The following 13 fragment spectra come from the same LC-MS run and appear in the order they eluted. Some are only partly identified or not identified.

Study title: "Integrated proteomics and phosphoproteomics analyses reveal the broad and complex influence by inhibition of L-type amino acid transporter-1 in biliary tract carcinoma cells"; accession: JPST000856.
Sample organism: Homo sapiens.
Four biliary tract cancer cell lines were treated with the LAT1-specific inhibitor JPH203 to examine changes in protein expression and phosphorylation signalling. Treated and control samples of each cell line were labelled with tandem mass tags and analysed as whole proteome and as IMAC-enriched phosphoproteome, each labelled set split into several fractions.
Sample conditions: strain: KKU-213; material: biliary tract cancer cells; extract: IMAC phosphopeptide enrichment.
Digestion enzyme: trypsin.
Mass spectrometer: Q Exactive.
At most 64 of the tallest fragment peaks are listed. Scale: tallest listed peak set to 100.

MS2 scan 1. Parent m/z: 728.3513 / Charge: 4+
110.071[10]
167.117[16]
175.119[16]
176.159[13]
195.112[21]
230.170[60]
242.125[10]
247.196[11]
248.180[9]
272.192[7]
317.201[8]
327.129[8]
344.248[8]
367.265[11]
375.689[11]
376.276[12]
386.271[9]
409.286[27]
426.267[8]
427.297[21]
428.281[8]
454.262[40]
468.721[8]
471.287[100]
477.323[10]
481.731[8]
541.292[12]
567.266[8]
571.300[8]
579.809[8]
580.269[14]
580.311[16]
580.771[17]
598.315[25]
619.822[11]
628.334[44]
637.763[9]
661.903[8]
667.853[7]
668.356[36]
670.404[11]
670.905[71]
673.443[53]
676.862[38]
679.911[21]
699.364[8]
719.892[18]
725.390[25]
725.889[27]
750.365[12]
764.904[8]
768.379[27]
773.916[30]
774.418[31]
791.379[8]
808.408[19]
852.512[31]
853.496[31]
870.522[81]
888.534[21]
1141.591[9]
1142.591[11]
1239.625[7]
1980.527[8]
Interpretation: [TMT6plex]-SHSGTS[Phospho]PDNTAPPPPPPRPQPSHSR
P(correct): 95%
Modified residues: a TMT 6/10/11-plex tag on the N-terminus and phosphorylation on S6
Annotated peaks:
- tag ion, 230.170
- y11++, 628.334
- b2, 454.262
- y12++, 676.862
- y12-NH3++, 668.356
- y14++ M+1, 774.418
- y14++, 773.916
- y13++ M+1, 725.889
- b6-H3PO4, 768.379
- y13++, 725.390
- b4, 598.315
- y7, 808.408
- b4-H2O, 580.311
- y1, 175.119
- b3, 541.292
- y11-NH3++, 619.822
- y10-NH3 M+1, 1142.591
- imm(H), 110.071
- y10-NH3, 1141.591
- y10-NH3++, 571.300
- int. PDN, 327.129
- y14-H2O++, 764.904
- y10++, 579.809
- b1, 317.201
- a2, 426.267
- y7-NH3, 791.379
- b5, 699.364
- y12-H2O++, 667.853

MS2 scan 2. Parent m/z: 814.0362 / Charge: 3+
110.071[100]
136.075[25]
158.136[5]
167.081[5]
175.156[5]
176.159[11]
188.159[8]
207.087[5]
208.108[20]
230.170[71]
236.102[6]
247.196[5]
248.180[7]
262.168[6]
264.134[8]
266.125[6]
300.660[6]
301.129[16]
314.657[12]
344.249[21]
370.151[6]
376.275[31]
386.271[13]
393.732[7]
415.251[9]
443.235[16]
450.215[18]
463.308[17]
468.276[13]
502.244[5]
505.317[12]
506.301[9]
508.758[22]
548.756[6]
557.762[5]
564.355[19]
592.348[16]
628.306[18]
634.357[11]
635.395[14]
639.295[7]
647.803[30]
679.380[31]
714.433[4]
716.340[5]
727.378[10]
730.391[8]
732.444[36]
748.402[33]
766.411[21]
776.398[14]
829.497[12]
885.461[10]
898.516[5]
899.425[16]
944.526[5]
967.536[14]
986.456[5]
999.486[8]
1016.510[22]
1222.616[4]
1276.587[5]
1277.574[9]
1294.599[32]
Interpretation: [TMT6plex]-RHQYSDYDYHS[Phospho]SSEK[TMT6plex]
P(correct): 80%
Next best: [TMT6plex]-RHQYSDYDY[Phospho]HSSSEK[TMT6plex] - 15%
Annotated peaks (top candidate):
- imm(H), 110.071
- tag ion, 230.170
- y5-H3PO4, 748.402
- b8, 1294.599
- y4, 679.380
- y1, 376.275
- b8++, 647.803
- imm(Y), 136.075
- b6++, 508.758
- b6, 1016.510
- int. YH, 301.129
- y6-H3PO4++, 443.235
- y3, 592.348
- b1, 386.271
- y2, 505.317
- b3-NH3, 634.357
- y6-H3PO4, 885.461
- b2-NH3, 506.301
- b8-NH3, 1277.574
- b6-NH3, 999.486
- b8-NH3++, 639.295
- int. HQ, 266.125
- b2++, 262.168
- b8-H2O, 1276.587

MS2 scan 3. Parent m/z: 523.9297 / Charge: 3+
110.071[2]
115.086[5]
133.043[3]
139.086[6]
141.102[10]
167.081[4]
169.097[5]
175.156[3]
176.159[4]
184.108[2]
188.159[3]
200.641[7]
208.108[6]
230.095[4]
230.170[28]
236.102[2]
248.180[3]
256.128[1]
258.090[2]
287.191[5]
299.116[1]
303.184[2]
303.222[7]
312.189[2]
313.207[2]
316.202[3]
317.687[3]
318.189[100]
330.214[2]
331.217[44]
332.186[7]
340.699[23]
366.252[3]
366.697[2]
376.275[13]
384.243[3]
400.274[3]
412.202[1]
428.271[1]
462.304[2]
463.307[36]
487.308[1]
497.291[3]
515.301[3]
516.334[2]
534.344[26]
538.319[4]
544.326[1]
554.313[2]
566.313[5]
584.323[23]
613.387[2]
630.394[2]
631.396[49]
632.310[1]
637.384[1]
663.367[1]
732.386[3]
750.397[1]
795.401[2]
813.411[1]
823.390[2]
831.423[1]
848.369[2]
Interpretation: [TMT6plex]-TPSS[Phospho]PC[Carbamidomethyl]PASK[TMT6plex]
P(correct): 98%
Modified residues: a TMT 6/10/11-plex tag on the N-terminus, phosphorylation on S4, carbamidomethylation on C6 and a TMT 6/10/11-plex tag on K10
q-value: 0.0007
Annotated peaks:
- y4, 631.396
- b1, 331.217
- y2, 463.307
- tag ion, 230.170
- y3, 534.344
- b4-H3PO4, 584.323
- y1, 376.275
- int. PA-CO, 141.102
- a1, 303.222
- int. PA, 169.097
- int. PC[Carbamidomethyl]-CO, 230.095
- a2, 400.274
- y4++, 316.202
- b3-H2O, 497.291
- b3, 515.301
- imm(C(cam)), 133.043
- y3-H2O, 516.334
- y4-H2O, 613.387
- int. PC[Carbamidomethyl], 258.090
- a3, 487.308
- int. PAS, 256.128
- b2, 428.271

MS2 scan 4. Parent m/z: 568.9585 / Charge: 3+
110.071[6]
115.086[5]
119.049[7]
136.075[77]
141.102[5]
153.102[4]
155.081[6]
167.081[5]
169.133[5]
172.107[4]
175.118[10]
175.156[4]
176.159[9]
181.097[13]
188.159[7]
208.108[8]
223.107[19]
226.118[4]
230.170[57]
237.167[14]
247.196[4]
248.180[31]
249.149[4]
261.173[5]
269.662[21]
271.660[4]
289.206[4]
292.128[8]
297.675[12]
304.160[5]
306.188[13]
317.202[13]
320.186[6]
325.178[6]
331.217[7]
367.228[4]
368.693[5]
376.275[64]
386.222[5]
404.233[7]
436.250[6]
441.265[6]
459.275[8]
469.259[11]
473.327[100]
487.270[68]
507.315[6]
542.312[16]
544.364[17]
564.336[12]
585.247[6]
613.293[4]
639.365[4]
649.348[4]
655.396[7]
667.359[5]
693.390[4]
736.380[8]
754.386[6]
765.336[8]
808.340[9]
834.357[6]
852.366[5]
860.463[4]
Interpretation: [TMT6plex]-SST[Phospho]PTSYQAPK[TMT6plex]
P(correct): 95%
Modified residues: a TMT 6/10/11-plex tag on the N-terminus, phosphorylation on T3 and a TMT 6/10/11-plex tag on K11
Annotated peaks:
- y2, 473.327
- imm(Y), 136.075
- b3-H3PO4, 487.270
- y1, 376.275
- tag ion, 230.170
- y3, 544.364
- y2++, 237.167
- b1, 317.202
- b5-H2O, 765.336
- int. YQ, 292.128
- b2, 404.233
- y4-NH3, 655.396
- b3, 585.247
- b2-H2O, 386.222
- b6-H2O, 852.366
- a1, 289.206

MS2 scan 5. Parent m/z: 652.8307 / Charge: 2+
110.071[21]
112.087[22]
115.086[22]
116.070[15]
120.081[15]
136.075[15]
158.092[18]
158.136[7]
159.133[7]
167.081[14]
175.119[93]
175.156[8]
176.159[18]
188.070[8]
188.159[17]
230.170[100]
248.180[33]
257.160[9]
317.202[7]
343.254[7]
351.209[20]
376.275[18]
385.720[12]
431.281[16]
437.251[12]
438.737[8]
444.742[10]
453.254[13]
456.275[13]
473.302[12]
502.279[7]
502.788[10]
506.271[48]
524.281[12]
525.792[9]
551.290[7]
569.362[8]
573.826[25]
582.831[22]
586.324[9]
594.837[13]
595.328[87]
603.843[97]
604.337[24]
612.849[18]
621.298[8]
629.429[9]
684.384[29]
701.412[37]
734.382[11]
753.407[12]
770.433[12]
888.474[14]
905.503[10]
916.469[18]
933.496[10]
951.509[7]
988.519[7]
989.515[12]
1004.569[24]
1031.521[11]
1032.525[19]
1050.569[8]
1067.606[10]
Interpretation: [TMT6plex]-SRLDS[Phospho]YVR
P(correct): 99%
Modified residues: a TMT 6/10/11-plex tag on the N-terminus and phosphorylation on S5
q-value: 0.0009
Annotated peaks:
- tag ion, 230.170
- precursor-H3PO4++, 603.843
- y1, 175.119
- y4-H3PO4, 506.271
- b4, 701.412
- b4-NH3, 684.384
- imm(R-NH3), 112.087
- b4++, 351.209
- y1-NH3, 158.092
- imm(Y), 136.075
- b2-NH3, 456.275
- b5-H3PO4, 770.433
- y3, 437.251
- b2, 473.302
- b5-H3PO4++, 385.720
- y6-H3PO4, 734.382
- b6-H3PO4, 933.496
- y2-NH3, 257.160
- b3-NH3, 569.362
- y5-H3PO4, 621.298
- b1, 317.202

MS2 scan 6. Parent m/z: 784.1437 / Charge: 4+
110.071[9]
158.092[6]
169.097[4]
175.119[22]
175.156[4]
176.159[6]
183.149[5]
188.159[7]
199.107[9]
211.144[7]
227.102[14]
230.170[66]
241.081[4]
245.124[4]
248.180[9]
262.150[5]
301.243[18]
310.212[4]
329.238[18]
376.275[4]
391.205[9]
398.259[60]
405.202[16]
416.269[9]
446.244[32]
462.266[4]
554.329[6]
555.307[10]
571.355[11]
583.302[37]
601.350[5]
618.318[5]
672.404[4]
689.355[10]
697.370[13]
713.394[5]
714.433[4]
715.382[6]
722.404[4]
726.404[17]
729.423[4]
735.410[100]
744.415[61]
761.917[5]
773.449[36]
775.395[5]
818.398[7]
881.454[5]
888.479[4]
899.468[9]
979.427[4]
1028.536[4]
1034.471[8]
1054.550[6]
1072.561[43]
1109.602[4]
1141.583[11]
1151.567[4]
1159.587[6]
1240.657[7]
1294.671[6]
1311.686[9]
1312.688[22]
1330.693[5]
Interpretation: [TMT6plex]-TDHPEIGEGK[TMT6plex]PTPALSEEAS[Phospho]SSSIR
P(correct): 40%
Next best: [TMT6plex]-TDHPEIGEGK[TMT6plex]PTPALSEEASS[Phospho]SSIR - 40%
Annotated peaks (top candidate):
- tag ion, 230.170
- b3, 583.302
- b2, 446.244
- y1, 175.119
- b5++, 405.202
- a3, 555.307
- y7-H3PO4, 689.355
- imm(H), 110.071
- y10-H3PO4, 1034.471
- y8-H3PO4, 818.398
- y1-NH3, 158.092
- int. GEGK[TMT6plex], 601.350
- b10++, 761.917
- y6-H3PO4, 618.318
- y4, 462.266

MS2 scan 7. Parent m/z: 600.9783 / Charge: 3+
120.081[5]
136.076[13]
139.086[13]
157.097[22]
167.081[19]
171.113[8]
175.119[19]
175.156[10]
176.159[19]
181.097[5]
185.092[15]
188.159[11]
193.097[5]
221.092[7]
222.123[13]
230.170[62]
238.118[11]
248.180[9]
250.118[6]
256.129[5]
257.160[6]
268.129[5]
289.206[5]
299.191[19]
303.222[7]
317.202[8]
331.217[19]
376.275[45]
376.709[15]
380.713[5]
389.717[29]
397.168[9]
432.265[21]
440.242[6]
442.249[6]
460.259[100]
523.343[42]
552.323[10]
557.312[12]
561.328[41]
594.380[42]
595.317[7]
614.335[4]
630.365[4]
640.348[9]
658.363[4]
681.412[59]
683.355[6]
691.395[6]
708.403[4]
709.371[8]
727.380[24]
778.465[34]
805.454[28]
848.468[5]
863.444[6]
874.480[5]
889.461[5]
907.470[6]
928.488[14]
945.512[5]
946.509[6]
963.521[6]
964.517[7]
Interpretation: [TMT6plex]-TEPTS[Phospho]PTPSAFK[TMT6plex]
P(correct): 80%
Next best: [TMT6plex]-TEPTSPT[Phospho]PSAFK[TMT6plex] - 10%; [TMT6plex]-TEPT[Phospho]SPTPSAFK[TMT6plex] - 10%
Annotated peaks (top candidate):
- b2, 460.259
- tag ion, 230.170
- y4, 681.412
- y1, 376.275
- y2, 523.343
- y3, 594.380
- y5, 778.465
- b5-H3PO4, 727.380
- int. PS-CO, 157.097
- a2, 432.265
- int. PS-H2O, 167.081
- b1, 331.217
- int. PS, 185.092
- b3, 557.312
- int. PSA-H2O, 238.118
- b4-H2O, 640.348
- a1, 303.222
- b2-H2O, 442.249
- imm(F), 120.081
- int. PSA, 256.129
- b4, 658.363
- a4, 630.365

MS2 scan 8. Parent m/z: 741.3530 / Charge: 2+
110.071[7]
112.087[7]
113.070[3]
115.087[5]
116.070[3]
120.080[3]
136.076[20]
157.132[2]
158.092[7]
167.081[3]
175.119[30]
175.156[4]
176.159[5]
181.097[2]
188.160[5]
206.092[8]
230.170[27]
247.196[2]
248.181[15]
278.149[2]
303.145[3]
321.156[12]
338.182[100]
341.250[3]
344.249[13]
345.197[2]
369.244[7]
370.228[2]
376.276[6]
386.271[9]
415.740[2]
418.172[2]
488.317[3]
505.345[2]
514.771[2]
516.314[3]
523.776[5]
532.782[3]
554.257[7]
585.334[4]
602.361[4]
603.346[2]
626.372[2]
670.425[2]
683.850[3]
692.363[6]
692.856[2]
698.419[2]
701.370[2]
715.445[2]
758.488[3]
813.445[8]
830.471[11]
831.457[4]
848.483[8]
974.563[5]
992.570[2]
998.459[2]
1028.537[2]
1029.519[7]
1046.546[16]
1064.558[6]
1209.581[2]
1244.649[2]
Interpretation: [TMT6plex]-RFS[Phospho]LDTDYR
P(correct): 80%
Next best: [TMT6plex]-RFSLDT[Phospho]DYR - 15%
Annotated peaks (top candidate):
- y2, 338.182
- y1, 175.119
- tag ion, 230.170
- imm(Y), 136.076
- b7-H3PO4, 1046.546
- y2-NH3, 321.156
- b5-H3PO4, 830.471
- b1, 386.271
- y4, 554.257
- y1-NH3, 158.092
- imm(R-NH3), 112.087
- precursor-H3PO4++, 692.363
- b7-H3PO4++, 523.776
- b3-H3PO4, 602.361
- b2-NH3, 516.314
- imm(F), 120.080
- y8-H3PO4, 998.459
- a2, 505.345
- b4-H3PO4, 715.445
- b5-H3PO4++, 415.740

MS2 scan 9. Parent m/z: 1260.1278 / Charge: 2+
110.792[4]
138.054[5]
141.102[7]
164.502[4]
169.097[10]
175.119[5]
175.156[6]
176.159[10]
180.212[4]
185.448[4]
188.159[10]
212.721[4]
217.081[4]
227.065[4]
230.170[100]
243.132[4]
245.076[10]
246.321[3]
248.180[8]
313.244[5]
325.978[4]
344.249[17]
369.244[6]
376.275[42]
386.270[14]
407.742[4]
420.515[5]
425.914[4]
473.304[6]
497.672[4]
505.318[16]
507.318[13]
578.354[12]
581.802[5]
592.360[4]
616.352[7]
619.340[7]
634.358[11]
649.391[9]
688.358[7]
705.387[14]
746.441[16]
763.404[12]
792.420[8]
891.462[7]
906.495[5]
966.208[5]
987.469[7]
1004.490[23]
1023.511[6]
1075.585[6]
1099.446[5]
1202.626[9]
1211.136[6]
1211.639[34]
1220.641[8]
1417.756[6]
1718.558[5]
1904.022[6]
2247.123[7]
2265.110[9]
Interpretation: [TMT6plex]-RSYSS[Phospho]PDITQAIQEEEK[TMT6plex]
P(correct): 55%
Next best: [TMT6plex]-RSYS[Phospho]SPDITQAIQEEEK[TMT6plex] - 45%
Annotated peaks (top candidate):
- tag ion, 230.170
- y1, 376.275
- b7-H3PO4, 1004.490
- y2, 505.318
- b4-H2O, 705.387
- b1, 386.270
- y4, 763.404
- y3, 634.358
- b5-H3PO4, 792.420
- y5, 891.462
- y3-H2O, 616.352
- b3-NH3, 619.340
- y10, 1417.756
- y7, 1075.585
- b2, 473.304
- b16-H3PO4++, 1023.511
- precursor-H3PO4++, 1211.136

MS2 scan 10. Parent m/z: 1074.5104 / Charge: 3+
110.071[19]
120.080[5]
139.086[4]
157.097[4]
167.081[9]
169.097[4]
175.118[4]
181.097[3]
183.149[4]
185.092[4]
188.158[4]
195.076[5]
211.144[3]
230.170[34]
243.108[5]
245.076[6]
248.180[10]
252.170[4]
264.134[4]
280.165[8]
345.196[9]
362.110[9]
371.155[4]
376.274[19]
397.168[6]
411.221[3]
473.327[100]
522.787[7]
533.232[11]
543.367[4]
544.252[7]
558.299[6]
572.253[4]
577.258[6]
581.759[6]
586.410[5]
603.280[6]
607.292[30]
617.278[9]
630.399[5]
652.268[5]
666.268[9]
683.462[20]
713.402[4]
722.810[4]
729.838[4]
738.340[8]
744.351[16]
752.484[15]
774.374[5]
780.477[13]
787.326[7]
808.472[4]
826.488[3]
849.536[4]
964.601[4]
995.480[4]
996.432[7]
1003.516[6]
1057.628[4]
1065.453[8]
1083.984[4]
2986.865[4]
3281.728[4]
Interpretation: [TMT6plex]-DFDHHDS[Phospho]PALEVFTEQPPS[Phospho]PLPK[TMT6plex]
P(correct): 95%
Modified residues: a TMT 6/10/11-plex tag on the N-terminus, phosphorylation on S7, phosphorylation on S19 and a TMT 6/10/11-plex tag on K23
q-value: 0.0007
Annotated peaks:
- y2, 473.327
- tag ion, 230.170
- b3, 607.292
- y4, 683.462
- imm(H), 110.071
- y1, 376.274
- b4, 744.351
- y5-H3PO4, 752.484
- b7-H3PO4++, 533.232
- b1, 345.196
- b9-H3PO4++, 617.278
- int. PPS[Phospho], 362.110
- b9++, 666.268
- b7-H3PO4, 1065.453
- b11-H3PO4++, 738.340
- b6, 996.432
- y7++, 522.787
- b11++, 787.326
- b8-H3PO4++, 581.759
- y3, 586.410
- imm(F), 120.080
- int. PA, 169.097
- int. PL-CO, 183.149
- b10++, 722.810
- y6-H3PO4, 849.536
- int. PALE, 411.221
- int. PL, 211.144

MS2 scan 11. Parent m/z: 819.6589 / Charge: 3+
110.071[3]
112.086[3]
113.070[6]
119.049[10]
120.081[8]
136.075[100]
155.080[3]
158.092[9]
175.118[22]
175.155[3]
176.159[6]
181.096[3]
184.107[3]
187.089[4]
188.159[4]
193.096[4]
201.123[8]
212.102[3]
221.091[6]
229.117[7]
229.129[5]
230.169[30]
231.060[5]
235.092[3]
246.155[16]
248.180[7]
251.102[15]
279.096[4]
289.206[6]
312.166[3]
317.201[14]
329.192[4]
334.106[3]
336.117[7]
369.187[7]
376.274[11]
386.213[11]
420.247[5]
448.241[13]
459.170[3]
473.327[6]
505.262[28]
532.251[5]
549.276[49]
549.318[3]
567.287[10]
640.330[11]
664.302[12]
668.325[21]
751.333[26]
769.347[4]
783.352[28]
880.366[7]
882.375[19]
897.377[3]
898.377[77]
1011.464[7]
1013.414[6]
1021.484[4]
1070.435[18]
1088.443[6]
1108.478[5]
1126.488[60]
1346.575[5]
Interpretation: [TMT6plex]-SMGYDDLDYGMMSDYGT[Phospho]AR
P(correct): 99%
Modified residues: a TMT 6/10/11-plex tag on the N-terminus and phosphorylation on T17
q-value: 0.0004
Annotated peaks:
- imm(Y), 136.075
- b6, 898.377
- b8, 1126.488
- y5-H3PO4, 549.276
- tag ion, 230.169
- b5, 783.352
- b3, 505.262
- y7-H3PO4, 751.333
- y1, 175.118
- b4, 668.325
- y8-H3PO4, 882.375
- y10-H3PO4, 1070.435
- y2, 246.155
- int. YD-CO, 251.102
- b1, 317.201
- b2, 448.241
- y6-H3PO4, 664.302
- y4-H3PO4, 386.213
- a4, 640.330
- y1-NH3, 158.092
- int. DL-CO, 201.123
- b7, 1011.464
- int. GYD, 336.117
- b6-H2O, 880.366
- int. DL, 229.117
- y9-H3PO4, 1013.414
- a1, 289.206
- int. GY, 221.091
- b8-H2O, 1108.478
- b10, 1346.575
- y2-NH3, 229.129
- int. DD, 231.060
- a2, 420.247
- int. YD, 279.096
- y3-H3PO4, 329.192
- int. GY-CO, 193.096
- int. DDLD, 459.170
- int. MSD, 334.106
- imm(R-NH3), 112.086

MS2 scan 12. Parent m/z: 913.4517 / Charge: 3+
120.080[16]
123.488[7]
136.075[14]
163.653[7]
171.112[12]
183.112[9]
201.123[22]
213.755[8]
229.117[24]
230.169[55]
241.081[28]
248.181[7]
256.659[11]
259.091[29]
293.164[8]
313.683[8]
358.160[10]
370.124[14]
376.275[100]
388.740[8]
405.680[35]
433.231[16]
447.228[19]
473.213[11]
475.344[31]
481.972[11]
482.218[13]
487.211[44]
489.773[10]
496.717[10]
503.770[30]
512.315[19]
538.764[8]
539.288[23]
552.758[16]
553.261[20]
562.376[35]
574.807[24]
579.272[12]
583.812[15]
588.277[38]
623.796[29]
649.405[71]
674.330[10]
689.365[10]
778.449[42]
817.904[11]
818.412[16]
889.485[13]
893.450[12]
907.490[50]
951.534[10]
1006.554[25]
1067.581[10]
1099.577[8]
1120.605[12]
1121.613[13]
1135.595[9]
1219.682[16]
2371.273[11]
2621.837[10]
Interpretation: [TMT6plex]-RGS[Phospho]MSYLAAVEEEVEESSVK[TMT6plex]
P(correct): 90%
Next best: [TMT6plex]-RGSMS[Phospho]YLAAVEEEVEESSVK[TMT6plex] - 10%
Modified residues: a TMT 6/10/11-plex tag on the N-terminus, phosphorylation on S3 and a TMT 6/10/11-plex tag on K20
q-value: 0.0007
Annotated peaks (top candidate):
- y1, 376.275
- y4, 649.405
- tag ion, 230.169
- y6, 907.490
- b6-H2O++, 487.211
- y5, 778.449
- b8++, 588.277
- b5-H2O++, 405.680
- y3, 562.376
- y2, 475.344
- b7-H3PO4++, 503.770
- int. EE, 259.091
- b9++, 623.796
- int. EE-H2O, 241.081
- y7, 1006.554
- b9-H3PO4++, 574.807
- int. VE, 229.117
- b8-H3PO4++, 539.288
- int. VE-CO, 201.123
- b7++ M+1, 553.261
- b6-H3PO4++, 447.228
- b3-H3PO4, 512.315
- b7++, 552.758
- imm(Y), 136.075
- y6-H2O, 889.485
- b6-H3PO4, 893.450
- b8-H2O++, 579.272
- int. AV, 171.112
- b3-H3PO4++, 256.659
- int. VEE, 358.160
- y8, 1135.595

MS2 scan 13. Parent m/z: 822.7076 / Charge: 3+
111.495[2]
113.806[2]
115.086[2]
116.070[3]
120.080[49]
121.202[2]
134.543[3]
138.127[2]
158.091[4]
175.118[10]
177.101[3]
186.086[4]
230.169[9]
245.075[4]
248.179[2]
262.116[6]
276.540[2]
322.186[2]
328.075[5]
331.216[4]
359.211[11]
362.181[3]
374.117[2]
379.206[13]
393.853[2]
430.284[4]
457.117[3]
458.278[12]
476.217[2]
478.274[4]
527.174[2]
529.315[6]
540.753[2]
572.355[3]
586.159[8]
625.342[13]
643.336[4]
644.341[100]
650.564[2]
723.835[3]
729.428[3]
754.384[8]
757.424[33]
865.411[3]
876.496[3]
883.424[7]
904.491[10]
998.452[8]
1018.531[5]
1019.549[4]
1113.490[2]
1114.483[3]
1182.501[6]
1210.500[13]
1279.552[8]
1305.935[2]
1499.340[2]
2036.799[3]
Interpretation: [TMT6plex]-EVADIFNAPS[Phospho]DDEEFVGFR
P(correct): 99%
Modified residues: a TMT 6/10/11-plex tag on the N-terminus and phosphorylation on S10
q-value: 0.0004
Annotated peaks:
- b4, 644.341
- imm(F), 120.080
- b5, 757.424
- y3, 379.206
- y5, 625.342
- b2, 458.278
- b1, 359.211
- y1, 175.118
- b6, 904.491
- tag ion, 230.169
- y8, 998.452
- y6, 754.384
- y11-H3PO4, 1279.552
- y7, 883.424
- b3, 529.315
- int. FN, 262.116
- y10-H3PO4, 1182.501
- b7, 1018.531
- a2, 430.284
- y1-NH3, 158.091
- a1, 331.216
- int. DE, 245.075
- int. NA, 186.086
- y4, 478.274
- a6, 876.496
- y3-NH3, 362.181
- y7-H2O, 865.411
- a5, 729.428
- y2, 322.186
- int. DEE, 374.117